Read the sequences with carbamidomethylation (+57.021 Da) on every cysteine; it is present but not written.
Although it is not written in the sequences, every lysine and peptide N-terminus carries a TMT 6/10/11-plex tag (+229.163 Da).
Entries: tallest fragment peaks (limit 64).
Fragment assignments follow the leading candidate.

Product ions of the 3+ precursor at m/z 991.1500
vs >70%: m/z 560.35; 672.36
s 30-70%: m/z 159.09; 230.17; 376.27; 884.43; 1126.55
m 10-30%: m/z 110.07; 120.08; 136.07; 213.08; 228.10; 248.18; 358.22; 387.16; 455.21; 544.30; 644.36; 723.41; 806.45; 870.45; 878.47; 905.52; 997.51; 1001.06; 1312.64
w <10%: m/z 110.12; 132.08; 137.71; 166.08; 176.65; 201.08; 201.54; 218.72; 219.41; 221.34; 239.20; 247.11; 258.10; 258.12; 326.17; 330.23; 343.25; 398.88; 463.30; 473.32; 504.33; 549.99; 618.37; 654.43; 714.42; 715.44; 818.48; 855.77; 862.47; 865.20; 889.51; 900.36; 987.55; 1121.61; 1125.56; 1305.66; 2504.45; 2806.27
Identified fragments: 120.08 (F immonium) | 136.07 (Y immonium) | 159.09 (W immonium) | 201.08 (internal AE) | 213.08 (internal PD) | 230.17 (cleaved tag) | 247.11 (internal VM(ox)) | 258.10 (internal EQ) | 258.12 (internal WA) | 326.17 (internal PDI) | 330.23 (a1+) | 358.22 (b1+) | 376.27 (y1+) | 387.16 (internal EWA) | 455.21 (internal PDIE) | 463.30 (y2+) | 544.30 (b2+) | 560.35 (y3+) | 644.36 (a3+) | 672.36 (b3+) | 723.41 (y4+) | 806.45 (y5-CH4SO+) | 870.45 (y5+) | 884.43 (b5+) | 905.52 (y6-CH4SO+) | 997.51 (b6+) | 1126.55 (b7+) | 1312.64 (b8+)
Suggested sequence: QWQPDIEWAEQFSGAVM(ox)YPSK, probability 99%
Formula: C131[13C]8H201N29[15N]2O39S; Monoisotopic mass: 2970.4628 Da; Error: -11.6 ppm; Intensity explained: 72%; Bonds covered: 12 of 20; Protein: NADH dehydrogenase [ubiquinone] iron-sulfur protein 2, mitochondrial (Ndufs2, Q91WD5); Position in protein: 36-56; Stretches of unproven order: P4-D5, A9-V16

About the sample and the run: Source organism: Mus musculus. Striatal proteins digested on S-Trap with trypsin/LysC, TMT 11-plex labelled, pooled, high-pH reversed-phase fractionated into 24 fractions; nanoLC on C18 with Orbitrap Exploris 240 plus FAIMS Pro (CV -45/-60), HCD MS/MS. Sample details: run type: fraction series; material: striatum; mixed conditions: vehicle + L-dopa and sitagliptin + L-dopa; fraction: fraction 09. Digested with trypsin. How were the spectra acquired? On Orbitrap Exploris 240, using HCD.